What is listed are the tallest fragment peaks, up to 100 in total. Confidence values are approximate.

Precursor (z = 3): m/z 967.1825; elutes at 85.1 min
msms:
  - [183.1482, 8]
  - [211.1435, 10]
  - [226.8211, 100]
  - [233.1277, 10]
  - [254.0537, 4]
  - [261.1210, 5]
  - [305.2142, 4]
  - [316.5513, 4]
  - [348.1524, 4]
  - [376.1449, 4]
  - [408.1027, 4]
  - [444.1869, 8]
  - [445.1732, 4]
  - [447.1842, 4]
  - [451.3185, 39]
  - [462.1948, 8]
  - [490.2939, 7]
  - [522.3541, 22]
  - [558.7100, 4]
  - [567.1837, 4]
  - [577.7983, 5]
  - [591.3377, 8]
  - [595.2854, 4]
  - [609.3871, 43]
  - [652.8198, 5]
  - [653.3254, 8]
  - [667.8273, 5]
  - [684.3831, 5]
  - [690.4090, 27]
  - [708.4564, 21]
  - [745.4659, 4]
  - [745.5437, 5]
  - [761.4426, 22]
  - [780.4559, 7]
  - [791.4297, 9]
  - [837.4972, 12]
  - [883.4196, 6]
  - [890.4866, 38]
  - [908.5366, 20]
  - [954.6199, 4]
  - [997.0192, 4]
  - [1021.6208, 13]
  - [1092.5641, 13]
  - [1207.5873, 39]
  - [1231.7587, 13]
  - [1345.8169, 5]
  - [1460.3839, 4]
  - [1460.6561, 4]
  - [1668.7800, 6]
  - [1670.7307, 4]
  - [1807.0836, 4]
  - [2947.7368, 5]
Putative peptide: (+304.21)-GQTVAEW(+15.99)DPYSNPIIAEVSAK(+304.21)
Confidence: strong, 90%
Modifications: a TMTpro tag on the N-terminus, oxidation on W7 and a TMTpro tag on K21 | Theoretical neutral mass: 2898.5260 Da | Error: -0.1 ppm | Intensity explained: 63% | Protein: DNA-directed RNA polymerase subunit beta' (rpoC, Q6MJ10) | Species: Bdellovibrio bacteriovorus
Assigned peaks: 609.3871 y3; 1207.5873 b8; 451.3185 y1; 890.4866 b6; 690.4090 b4; 761.4426 b5; 522.3541 y2; 708.4564 y4; 908.5366 y6; 1021.6208 y7; 1231.7587 y9; 1092.5641 b7; 837.4972 y5; 233.1277 internal PY-CO; 211.1435 internal PI; 183.1482 internal PI-CO; 462.1948 internal PYSN; 591.3377 b3; 490.2939 b2; 1668.7800 b12; 261.1210 internal PY; 305.2142 whole tag; 997.0192 y15-NH3++; 348.1524 internal PYS

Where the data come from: Proteolytic enzyme: trypsin. Instrument for these spectra: Orbitrap Fusion Lumos.